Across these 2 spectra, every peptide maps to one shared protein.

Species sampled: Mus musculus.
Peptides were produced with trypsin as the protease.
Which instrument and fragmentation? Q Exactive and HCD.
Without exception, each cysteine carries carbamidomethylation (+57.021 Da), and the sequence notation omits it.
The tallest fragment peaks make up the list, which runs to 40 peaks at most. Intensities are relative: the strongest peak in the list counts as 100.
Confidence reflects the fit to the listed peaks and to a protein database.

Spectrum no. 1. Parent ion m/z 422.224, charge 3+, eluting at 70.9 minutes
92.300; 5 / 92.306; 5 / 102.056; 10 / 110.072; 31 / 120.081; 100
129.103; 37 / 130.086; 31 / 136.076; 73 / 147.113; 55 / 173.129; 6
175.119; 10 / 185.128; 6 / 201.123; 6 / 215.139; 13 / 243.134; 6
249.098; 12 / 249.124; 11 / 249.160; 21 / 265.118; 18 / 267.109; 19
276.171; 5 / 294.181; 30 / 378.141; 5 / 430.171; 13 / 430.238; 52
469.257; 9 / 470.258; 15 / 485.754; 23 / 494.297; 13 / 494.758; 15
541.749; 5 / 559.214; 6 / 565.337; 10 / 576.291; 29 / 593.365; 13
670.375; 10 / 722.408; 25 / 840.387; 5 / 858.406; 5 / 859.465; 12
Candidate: LYEHEVSLFK (99%)
Annotation: imm F 120.081; imm Y 136.076; y1 147.113; y7++ 430.238; y1-H2O 129.103; y1-NH3 130.086; imm H 110.072; y2 294.181; y9++ 576.291; y6 722.408; y8-H2O++ 485.754; a2 249.160; internal EH 267.109; y8++ 494.758; y4 494.297; y5 593.365; internal YEH 430.171; internal EH-H2O 249.098; y7 859.465; imm E 102.056; internal SL 201.123; internal YEHE 559.214; internal SL-CO 173.129; y2-H2O 276.171; b7-H2O 840.387; b7 858.406

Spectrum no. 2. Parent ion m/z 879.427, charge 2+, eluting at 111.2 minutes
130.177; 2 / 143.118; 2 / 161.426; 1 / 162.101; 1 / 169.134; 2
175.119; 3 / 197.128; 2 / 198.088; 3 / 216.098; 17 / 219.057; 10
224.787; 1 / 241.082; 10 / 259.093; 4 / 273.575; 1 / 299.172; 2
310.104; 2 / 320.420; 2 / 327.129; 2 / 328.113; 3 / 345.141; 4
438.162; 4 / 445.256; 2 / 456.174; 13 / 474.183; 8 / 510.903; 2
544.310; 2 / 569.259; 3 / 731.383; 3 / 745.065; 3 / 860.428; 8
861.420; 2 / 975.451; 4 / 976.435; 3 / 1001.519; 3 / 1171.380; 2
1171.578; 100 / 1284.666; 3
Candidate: EESQIPVDEVFFYR (99%)
Annotation: y9 1171.578; internal SQ 216.098; b4-H2O 456.174; b2-H2O 241.082; y6 860.428; b4 474.183; b2 259.093; y7 975.451; internal ESQ 345.141; y1 175.119; y10 1284.666; internal SQ-H2O 198.088; b3-H2O 328.113; b5-H2O 569.259; y5 731.383; internal PV 197.128; internal ESQ-H2O 327.129; internal PV-CO 169.134

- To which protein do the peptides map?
  CCAAT/enhancer-binding protein zeta (Cebpz, P53569).

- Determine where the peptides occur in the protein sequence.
  LYEHEVSLFK (212-221), EESQIPVDEVFFYR (804-817).

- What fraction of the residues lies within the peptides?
  24 of 1052 amino acid residues (2%).